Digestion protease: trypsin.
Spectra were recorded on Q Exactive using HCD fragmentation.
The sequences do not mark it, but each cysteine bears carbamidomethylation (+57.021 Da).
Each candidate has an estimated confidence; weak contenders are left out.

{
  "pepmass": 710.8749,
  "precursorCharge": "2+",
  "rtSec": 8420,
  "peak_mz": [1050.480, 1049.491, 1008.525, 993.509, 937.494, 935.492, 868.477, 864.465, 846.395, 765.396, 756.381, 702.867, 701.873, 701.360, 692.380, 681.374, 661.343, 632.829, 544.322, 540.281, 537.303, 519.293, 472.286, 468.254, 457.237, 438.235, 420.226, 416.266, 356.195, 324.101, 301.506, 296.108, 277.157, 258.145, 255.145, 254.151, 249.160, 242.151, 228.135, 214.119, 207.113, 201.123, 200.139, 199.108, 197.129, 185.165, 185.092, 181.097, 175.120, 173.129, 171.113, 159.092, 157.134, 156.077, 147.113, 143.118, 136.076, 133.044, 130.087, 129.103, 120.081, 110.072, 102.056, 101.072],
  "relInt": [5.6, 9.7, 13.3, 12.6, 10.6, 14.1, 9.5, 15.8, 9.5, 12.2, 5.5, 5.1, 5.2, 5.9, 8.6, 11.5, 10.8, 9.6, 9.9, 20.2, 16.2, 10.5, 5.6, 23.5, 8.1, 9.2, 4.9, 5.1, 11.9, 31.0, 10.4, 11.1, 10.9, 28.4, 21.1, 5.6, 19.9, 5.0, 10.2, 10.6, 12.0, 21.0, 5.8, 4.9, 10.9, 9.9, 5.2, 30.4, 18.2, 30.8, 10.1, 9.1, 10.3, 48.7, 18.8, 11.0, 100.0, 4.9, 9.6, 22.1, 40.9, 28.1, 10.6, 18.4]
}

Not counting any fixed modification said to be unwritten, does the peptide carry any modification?
None.

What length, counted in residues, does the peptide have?
Number of residues: 14.

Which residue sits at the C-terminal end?
R, that is, arginine.

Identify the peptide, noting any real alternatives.
VGGAGAAQQHQQLR
Estimated confidence: 0.99
Next best: none found

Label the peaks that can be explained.
y1 175.120 | y3 416.266 | y4 544.322 | y5 681.374 | y7 937.494 | y8 1008.525 | y9(2+) 540.281 | y12(2+) 632.829 | y13(2+) 661.343 | b3 214.119 | a2 129.103 | p-18(2+) 701.873 | immonium Q 101.072 | immonium H 110.072

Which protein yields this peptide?
DNA replication licensing factor MCM6 (RCJMB04_11p11, Q5ZKB2, Gallus gallus), residues 7 to 20 (other genes whose proteins hold it: 2).

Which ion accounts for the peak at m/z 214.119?
It is b3 at m/z 214.119: the first 3 residues (VGG), charge 1+.